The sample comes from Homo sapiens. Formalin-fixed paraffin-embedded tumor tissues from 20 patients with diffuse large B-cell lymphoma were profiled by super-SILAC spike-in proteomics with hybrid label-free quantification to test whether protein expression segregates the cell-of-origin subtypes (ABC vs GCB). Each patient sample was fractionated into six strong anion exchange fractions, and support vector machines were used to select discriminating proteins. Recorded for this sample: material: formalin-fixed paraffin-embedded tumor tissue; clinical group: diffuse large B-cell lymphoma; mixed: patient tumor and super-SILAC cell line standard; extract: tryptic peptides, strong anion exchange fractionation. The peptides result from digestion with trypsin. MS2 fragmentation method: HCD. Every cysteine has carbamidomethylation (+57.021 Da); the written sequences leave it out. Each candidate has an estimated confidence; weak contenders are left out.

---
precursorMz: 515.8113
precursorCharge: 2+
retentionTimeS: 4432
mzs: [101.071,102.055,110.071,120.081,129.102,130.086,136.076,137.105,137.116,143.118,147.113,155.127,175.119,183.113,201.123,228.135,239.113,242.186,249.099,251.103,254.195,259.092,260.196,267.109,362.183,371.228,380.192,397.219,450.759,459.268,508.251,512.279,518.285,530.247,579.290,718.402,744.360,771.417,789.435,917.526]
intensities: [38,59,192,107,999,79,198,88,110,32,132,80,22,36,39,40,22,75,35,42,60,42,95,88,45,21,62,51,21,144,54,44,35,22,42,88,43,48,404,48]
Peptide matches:
1. IKATVEELK 0.99
Mods: none
Formula: C46H83N11O15
Intensity explained: 58%
Backbone bonds with an ion: 6 of 8
Protein match: Luc7-like protein 3 (LUC7L3, O95232)
Residues: 223-231
Species: Homo sapiens
Measured neutral mass: 1029.608 Da
Order taken from the database: T4-V5
Assignments:
E immonium	102.055
y1-H2O	129.102
y1-NH3	130.086
y1	147.113
b2	242.186
y2	260.196
y3-H2O	371.228
y8-NH3++	450.759
y8++	459.268
y4	518.285
y6	718.402
b7	771.417
y7	789.435
y8	917.526